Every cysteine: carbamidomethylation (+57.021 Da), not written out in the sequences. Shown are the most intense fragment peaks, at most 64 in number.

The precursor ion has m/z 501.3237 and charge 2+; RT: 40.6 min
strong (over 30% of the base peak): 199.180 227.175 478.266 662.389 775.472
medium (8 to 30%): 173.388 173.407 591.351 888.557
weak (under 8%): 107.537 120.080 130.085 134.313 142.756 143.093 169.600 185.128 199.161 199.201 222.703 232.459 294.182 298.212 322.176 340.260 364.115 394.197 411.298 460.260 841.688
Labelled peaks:
| m/z | ion |
|---|---|
| 294.182 | y2 +FK |
| 478.266 | y4 +PS |
| 591.351 | y5 +L |
| 662.389 | y6 +A |
| 775.472 | y7 +I |
| 888.557 | y8 +L |
| 227.175 | b2 +LL |
| 340.260 | b3 +I |
| 411.298 | b4 +A |
| 130.085 | y1-NH3 |
| 460.260 | y4-H2O |
| 199.180 | a2 |
| 185.128 | int(IA) |
| 298.212 | int(LIA) |
| 120.080 | F immonium |
Leading candidate: LLIALPSFK
Confidence: high
Modified residues: none | Calculated monoisotopic mass: 1000.6321 Da | Error: +0.7 ppm | Intensity explained: 82% | Bonds covered: 6 of 8 | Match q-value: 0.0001 | Protein: Protoporphyrinogen oxidase (hemY, A0A0D8FXA6) | Taxon: Ferrimicrobium acidiphilum | Neutral mass: 1000.633 Da | Order not shown by the fragments: P6-S7, F8-K9

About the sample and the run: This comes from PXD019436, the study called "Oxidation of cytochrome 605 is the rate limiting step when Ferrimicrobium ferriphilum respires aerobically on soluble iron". The sample analysed here came from Ferrimicrobium acidiphilum DSM 19497. Conditions of this sample: run type: fraction series; strain: DSM 19497; material: cells; fraction: basic reverse phase fraction 06. Proteins were cut into peptides with trypsin. Spectra were acquired by HCD fragmentation; the instrument was Orbitrap Fusion.